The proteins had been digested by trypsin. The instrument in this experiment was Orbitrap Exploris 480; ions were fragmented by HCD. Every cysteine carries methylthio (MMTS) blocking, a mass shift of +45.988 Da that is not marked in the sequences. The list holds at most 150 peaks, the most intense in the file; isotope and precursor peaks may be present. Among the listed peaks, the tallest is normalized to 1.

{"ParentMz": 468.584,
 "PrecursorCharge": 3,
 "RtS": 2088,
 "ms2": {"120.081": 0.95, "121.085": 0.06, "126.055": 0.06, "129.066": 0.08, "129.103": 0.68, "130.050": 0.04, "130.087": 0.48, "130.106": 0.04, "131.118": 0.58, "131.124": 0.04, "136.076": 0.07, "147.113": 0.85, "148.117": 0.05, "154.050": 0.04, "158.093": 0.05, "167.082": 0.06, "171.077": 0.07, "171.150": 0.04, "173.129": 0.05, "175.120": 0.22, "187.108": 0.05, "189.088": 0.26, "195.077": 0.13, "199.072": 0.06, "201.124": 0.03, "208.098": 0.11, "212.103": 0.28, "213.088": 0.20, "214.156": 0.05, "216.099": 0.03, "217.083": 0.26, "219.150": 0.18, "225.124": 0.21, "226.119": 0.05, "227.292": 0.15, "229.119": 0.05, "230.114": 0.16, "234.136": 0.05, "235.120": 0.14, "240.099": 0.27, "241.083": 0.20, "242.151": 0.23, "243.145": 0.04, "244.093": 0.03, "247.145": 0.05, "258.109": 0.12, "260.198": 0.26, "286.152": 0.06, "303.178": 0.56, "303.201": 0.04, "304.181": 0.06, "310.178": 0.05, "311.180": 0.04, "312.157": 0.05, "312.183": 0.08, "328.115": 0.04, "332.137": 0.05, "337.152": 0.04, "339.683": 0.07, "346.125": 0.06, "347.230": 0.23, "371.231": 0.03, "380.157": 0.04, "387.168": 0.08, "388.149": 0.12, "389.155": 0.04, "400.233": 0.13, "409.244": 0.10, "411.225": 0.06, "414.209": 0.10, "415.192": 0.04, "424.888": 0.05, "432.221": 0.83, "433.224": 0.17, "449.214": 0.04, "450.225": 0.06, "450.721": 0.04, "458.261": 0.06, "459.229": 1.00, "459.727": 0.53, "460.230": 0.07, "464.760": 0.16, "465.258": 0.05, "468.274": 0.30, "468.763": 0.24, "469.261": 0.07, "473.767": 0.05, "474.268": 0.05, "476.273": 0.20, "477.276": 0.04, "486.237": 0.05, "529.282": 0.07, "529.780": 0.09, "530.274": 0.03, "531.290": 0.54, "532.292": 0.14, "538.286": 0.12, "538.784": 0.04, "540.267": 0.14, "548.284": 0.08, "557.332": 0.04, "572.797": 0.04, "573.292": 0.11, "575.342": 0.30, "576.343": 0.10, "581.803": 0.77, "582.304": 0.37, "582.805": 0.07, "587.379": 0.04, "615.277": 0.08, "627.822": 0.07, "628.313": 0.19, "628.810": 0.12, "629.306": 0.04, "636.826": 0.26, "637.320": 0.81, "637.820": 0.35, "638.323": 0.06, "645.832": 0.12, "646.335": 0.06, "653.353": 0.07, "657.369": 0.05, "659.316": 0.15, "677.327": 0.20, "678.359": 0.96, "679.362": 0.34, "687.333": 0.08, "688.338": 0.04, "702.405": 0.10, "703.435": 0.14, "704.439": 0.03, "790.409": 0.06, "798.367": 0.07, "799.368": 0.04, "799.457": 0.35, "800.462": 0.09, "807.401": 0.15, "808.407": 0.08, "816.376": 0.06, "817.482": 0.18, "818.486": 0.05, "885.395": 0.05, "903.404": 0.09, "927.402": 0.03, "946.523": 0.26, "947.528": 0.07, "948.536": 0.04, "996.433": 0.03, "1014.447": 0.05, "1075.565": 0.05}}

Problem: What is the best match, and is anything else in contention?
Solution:
#1 LQSEENKVESIK [99%]

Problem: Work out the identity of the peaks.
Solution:
| m/z | ion |
|---|---|
| 147.11 | y1 |
| 260.20 | y2 |
| 347.23 | y3 |
| 476.27 | y4 |
| 575.34 | y5 |
| 703.44 | y6 |
| 817.48 | y7 |
| 409.24 | y7++ |
| 946.52 | y8 |
| 473.77 | y8++ |
| 1075.57 | y9 |
| 538.29 | y9++ |
| 581.80 | y10++ |
| 645.83 | y11++ |
| 242.15 | b2 |
| 129.10 | y1-H2O |
| 130.09 | y1-NH3 |
| 458.26 | y4-H2O |
| 557.33 | y5-H2O |
| 464.76 | y8-H2O++ |
| 529.28 | y9-H2O++ |
| 572.80 | y10-H2O++ |
| 573.29 | y10-NH3++ |
| 636.83 | y11-H2O++ |
| 637.32 | y11-NH3++ |
| 225.12 | b2-NH3 |
| 312.16 | b3-NH3 |
| 214.16 | a2 |
| 328.12 | SEE-H2O internal |
| 346.13 | SEE internal |
| 130.11 | y1-H2O 13C |
| 148.12 | y1 13C |
| 465.26 | y8-H2O++ 13C |
| 474.27 | y8++ 13C |
| 477.28 | y4 13C |
| 529.78 | y9-H2O++ 13C |
| 538.78 | y9++ 13C |
| 576.34 | y5 13C |
| 582.30 | y10++ 13C |
| 582.81 | y10++ 13C2 |
| 637.82 | y11-NH3++ 13C |
| 638.32 | y11-NH3++ 13C2 |
| 646.34 | y11++ 13C |
| 704.44 | y6 13C |
| 818.49 | y7 13C |
| 947.53 | y8 13C |
| 948.54 | y8 13C2 |

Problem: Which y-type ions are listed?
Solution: y1, y2, y3, y4, y5, y6, y7, y8, y9, y10 and y11.